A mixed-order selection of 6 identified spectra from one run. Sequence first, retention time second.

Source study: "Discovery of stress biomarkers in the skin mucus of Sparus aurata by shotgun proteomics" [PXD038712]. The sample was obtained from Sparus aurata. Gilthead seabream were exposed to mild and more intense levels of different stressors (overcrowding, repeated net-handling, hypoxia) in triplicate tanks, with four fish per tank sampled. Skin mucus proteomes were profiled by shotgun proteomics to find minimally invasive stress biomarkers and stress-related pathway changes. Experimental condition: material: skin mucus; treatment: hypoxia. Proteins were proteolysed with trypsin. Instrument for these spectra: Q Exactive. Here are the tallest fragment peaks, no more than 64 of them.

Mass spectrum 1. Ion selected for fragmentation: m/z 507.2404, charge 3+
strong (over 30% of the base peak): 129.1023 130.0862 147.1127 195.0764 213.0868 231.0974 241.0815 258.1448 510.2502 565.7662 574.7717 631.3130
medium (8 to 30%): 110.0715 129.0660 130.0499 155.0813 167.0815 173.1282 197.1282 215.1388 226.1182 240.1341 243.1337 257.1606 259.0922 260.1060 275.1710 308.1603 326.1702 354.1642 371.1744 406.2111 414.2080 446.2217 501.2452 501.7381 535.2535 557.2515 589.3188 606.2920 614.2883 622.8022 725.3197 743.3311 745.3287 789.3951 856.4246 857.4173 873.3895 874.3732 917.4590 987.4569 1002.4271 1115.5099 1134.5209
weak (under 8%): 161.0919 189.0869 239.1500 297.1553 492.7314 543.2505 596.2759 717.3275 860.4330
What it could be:
  EELEQREAEMQK - confident
Marked peaks:
- 129.1023: y1-H2O
- 130.0862: y1-NH3
- 147.1127: y1
- 215.1388: internal-EL-CO
- 231.0974: a2
- 241.0815: b2-H2O
- 243.1337: internal-EL
- 257.1606: y2-H2O
- 258.1448: y2-NH3
- 259.0922: b2
- 260.1060: internal-MQ
- 275.1710: y2
- 354.1642: b3-H2O
- 406.2111: y3
- 414.2080: internal-EQR
- 446.2217: y7²⁺
- 501.7381: y8-NH3²⁺
- 510.2502: y8²⁺
- 535.2535: y4
- 543.2505: internal-EQRE
- 565.7662: y9-H2O²⁺
- 574.7717: y9²⁺
- 606.2920: y5
- 622.8022: y10-NH3²⁺
- 631.3130: y10²⁺
- 717.3275: y6-H2O
Eluted at 22.9 min

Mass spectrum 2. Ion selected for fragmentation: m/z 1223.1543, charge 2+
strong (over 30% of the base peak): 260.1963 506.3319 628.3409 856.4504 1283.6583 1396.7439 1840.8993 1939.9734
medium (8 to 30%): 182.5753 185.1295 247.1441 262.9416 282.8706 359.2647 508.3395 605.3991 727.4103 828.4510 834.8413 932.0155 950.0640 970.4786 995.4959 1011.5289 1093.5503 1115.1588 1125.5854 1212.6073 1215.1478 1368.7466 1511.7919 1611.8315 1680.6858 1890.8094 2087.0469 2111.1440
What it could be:
  ATRAVEVEPTASALNTNDVFVLK - confident
Marked peaks:
- 185.1295: internal-AL
- 247.1441: internal-VF
- 260.1963: y2
- 359.2647: y3
- 506.3319: y4
- 605.3991: y5
- 628.3409: b6
- 727.4103: b7
- 828.4510: a8
- 856.4504: b8
- 970.4786: b19²⁺
- 1093.5503: b21²⁺
- 1125.5854: b11
- 1212.6073: b12
- 1283.6583: b13
- 1368.7466: a14
- 1396.7439: b14
- 1611.8315: b16
- 1840.8993: b18
- 1939.9734: b19
- 2087.0469: b20
Eluted at 97.9 min

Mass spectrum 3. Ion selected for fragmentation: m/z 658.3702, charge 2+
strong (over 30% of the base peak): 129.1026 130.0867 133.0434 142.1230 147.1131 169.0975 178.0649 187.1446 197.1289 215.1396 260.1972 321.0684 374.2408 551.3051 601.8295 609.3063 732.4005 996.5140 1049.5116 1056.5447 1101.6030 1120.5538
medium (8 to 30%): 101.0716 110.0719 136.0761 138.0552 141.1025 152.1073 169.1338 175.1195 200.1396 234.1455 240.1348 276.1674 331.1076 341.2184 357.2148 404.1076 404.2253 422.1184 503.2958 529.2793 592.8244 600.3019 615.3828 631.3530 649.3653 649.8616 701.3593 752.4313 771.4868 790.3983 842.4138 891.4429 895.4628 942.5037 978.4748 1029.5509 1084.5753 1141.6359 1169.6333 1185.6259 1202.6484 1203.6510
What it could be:
  ITSNERLQNLK - confident
Marked peaks:
- 101.0716: imm(Q)
- 129.1026: y1-H2O
- 130.0867: y1-NH3
- 147.1131: y1
- 187.1446: a2
- 197.1289: b2-H2O
- 215.1396: b2
- 260.1972: y2
- 357.2148: y3-NH3
- 374.2408: y3
- 551.3051: y9²⁺
- 592.8244: y10-H2O²⁺
- 601.8295: y10²⁺
- 615.3828: y5
- 649.3653: precursor-H2O²⁺
- 649.8616: precursor-NH3²⁺
- 701.3593: b6
- 771.4868: y6
- 942.5037: b8
- 1056.5447: b9
- 1084.5753: y9-NH3
- 1101.6030: y9
- 1141.6359: a10
- 1169.6333: b10
- 1185.6259: y10-NH3
- 1202.6484: y10
- 1203.6510: y10 M+1
Eluted at 22.4 min

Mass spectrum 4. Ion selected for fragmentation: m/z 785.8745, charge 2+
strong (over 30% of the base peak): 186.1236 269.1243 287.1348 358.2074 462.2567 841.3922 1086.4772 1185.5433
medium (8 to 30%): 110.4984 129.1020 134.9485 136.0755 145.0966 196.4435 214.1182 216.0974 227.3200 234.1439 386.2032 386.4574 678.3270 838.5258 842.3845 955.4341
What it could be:
  ATNVVMNYSEVESK - confident
Marked peaks:
- 129.1020: y1-H2O
- 136.0755: imm(Y)
- 145.0966: a2
- 186.1236: internal-NV-CO
- 214.1182: internal-NV
- 216.0974: internal-TN
- 234.1439: y2
- 269.1243: b3-H2O
- 287.1348: b3
- 358.2074: a4
- 386.2032: b4
- 462.2567: y4
- 678.3270: y6
- 841.3922: y7
- 955.4341: y8
- 1086.4772: y9
- 1185.5433: y10
Eluted at 56.0 min

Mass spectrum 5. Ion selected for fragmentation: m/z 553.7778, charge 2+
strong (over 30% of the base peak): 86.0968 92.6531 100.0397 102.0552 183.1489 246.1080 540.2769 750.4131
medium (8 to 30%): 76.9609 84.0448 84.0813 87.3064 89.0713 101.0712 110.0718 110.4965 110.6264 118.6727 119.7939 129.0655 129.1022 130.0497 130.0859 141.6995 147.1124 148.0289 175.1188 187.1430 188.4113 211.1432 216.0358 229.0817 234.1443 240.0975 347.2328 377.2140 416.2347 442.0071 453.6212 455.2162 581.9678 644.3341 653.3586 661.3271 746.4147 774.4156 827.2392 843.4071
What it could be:
  (ac)-GEQPIYTTR - confident
Marked peaks:
- 84.0448: imm(E-H2O)
- 86.0968: imm(L/I)
- 100.0397: b1
- 101.0712: imm(Q)
- 102.0552: imm(E)
- 175.1188: y1
- 229.0817: b2
- 377.2140: y3
- 540.2769: y4
- 653.3586: y5
- 750.4131: y6
Eluted at 50.3 min

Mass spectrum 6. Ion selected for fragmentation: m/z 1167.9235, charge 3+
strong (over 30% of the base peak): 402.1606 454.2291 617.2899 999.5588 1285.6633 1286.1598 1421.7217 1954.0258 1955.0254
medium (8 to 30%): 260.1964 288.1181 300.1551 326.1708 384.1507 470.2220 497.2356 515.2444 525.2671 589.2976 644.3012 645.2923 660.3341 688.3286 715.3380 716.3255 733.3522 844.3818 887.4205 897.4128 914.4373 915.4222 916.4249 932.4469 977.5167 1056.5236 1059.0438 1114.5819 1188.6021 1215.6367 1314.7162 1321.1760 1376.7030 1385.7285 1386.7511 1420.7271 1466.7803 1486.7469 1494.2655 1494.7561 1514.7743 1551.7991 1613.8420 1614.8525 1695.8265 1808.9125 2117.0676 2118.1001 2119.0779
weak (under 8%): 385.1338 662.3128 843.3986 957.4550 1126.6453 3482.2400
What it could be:
  NTGELFAQAPVEQYPGSVVEAVTDSSRYFVIK - confident
Marked peaks:
- 260.1964: y2
- 288.1181: internal-TGE
- 300.1551: internal-GEL
- 326.1708: internal-PVE
- 384.1507: b4-H2O
- 385.1338: b4-NH3
- 402.1606: b4
- 454.2291: internal-PVEQ
- 497.2356: b5-H2O
- 515.2444: b5
- 617.2899: internal-PVEQY
- 644.3012: b6-H2O
- 645.2923: b6-NH3
- 662.3128: b6
- 715.3380: b7-H2O
- 716.3255: b7-NH3
- 733.3522: b7
- 843.3986: b8-H2O
- 844.3818: b8-NH3
- 914.4373: b9-H2O
- 915.4222: b9-NH3
- 916.4249: b9-NH3 M+1
- 932.4469: b9
- 977.5167: y18²⁺
- 999.5588: y8
- 1059.0438: y19²⁺
- 1114.5819: y9
- 1215.6367: y10
- 1285.6633: y23²⁺
- 1286.1598: y23²⁺ M+1
- 1314.7162: y11
- 1321.1760: y24²⁺
- 1376.7030: y25-NH3²⁺
- 1385.7285: y12
- 1420.7271: y26²⁺
- 1494.2655: y27²⁺
- 1494.7561: y27²⁺ M+1
- 1514.7743: y13
- 1613.8420: y14
- 1614.8525: y14 M+1
- 1954.0258: y18
- 1955.0254: y18 M+1
- 2117.0676: y19
Eluted at 143.0 min